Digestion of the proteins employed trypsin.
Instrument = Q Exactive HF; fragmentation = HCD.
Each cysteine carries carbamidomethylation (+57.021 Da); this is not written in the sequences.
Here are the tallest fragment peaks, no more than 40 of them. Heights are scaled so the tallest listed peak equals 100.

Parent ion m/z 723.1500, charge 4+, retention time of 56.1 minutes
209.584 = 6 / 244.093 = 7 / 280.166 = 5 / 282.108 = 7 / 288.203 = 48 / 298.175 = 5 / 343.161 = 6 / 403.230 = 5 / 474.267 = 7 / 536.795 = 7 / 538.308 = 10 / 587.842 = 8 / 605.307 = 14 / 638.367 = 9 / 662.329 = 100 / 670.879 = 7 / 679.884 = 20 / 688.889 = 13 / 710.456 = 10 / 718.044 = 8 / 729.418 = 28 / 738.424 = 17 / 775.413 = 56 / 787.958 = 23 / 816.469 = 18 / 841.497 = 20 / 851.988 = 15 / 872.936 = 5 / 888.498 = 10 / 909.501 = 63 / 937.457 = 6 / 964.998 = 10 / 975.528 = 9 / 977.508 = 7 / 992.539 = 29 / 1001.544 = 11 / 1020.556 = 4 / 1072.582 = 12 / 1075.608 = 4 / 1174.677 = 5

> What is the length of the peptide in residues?
Peptide length = 27 residues.

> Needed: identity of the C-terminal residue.
It is arginine (R).

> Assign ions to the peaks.
mz,ion
288.20,y2+
403.23,y3+
474.27,y4+
605.31,y5+
662.33,y6+
775.41,y7+
888.50,y8+
975.53,y9+
1072.58,y10+
536.80,y10++
710.46,b6+
841.50,b7+
1075.61,b9+
538.31,b9++
1174.68,b10+
587.84,b10++
638.37,b11++
688.89,b12++
738.42,b13++
787.96,b14++
816.47,b15++
851.99,b16++
909.50,b17++
1001.54,b19++
679.88,b12-H2O++
729.42,b13-H2O++
992.54,b19-H2O++
244.09,GAD internal
280.17,PSI-H2O internal
298.18,PSI internal
343.16,VGAD internal

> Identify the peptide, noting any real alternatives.
VREILVMPHVTTVVGADPSILGMADIR (secure, 99%)

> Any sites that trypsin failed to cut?
It contains 1, located after R2.

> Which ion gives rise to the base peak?
m/z 662.329 represents y6+, namely the last 6 residues (GMADIR), charge 1+.

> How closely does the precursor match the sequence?
The m/z calculates to 723.1477, so the error is +3.2 ppm.

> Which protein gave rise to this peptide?
Chemotaxis signal transduction protein CheV (cheV, Q0JZ02), residues 46 to 72.